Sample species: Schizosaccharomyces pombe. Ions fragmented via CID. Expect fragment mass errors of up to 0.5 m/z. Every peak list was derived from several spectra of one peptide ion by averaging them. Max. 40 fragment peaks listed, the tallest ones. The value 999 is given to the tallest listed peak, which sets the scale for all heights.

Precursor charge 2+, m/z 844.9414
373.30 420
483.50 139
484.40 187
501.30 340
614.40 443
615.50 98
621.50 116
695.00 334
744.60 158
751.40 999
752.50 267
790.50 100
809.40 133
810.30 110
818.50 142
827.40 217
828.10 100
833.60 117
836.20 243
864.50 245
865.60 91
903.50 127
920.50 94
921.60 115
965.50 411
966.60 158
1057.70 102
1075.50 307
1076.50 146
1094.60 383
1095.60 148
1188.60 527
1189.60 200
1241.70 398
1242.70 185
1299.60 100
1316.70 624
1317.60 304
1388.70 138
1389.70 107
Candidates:
1. SNVFFETLHLQPTR (99%)
Mods: none; Share of listed intensity explained: 85%; Residues the ladder does not order: S1-N2, P12-R14
Assignments:
ion	m/z
y(3) +PTR	373.30
y(4) +Q	501.30
y(5) +L	614.40
y(6) +H	751.40
y(7) +L	864.50
y(8) +T	965.50
y(8)(2+)	483.50
y(9) +E	1094.60
y(10) +F	1241.70
y(10)(2+)	621.50
y(11) +F	1388.70
y(11)(2+)	695.00
y(12)(2+) +V	744.60
b(9)	1075.50
b(10) +L	1188.60
b(11) +Q	1316.70
b(8)-H2O	920.50
b(11)-NH3	1299.60
p-H2O(2+)	836.20
y(5)+i	615.50
y(6)+i	752.50
y(7)+i	865.60
y(8)+i	966.60
b(9)+i	1076.50
y(9)+i	1095.60
b(10)+i	1189.60
y(10)+i	1242.70
b(11)+i	1317.60
y(11)+i	1389.70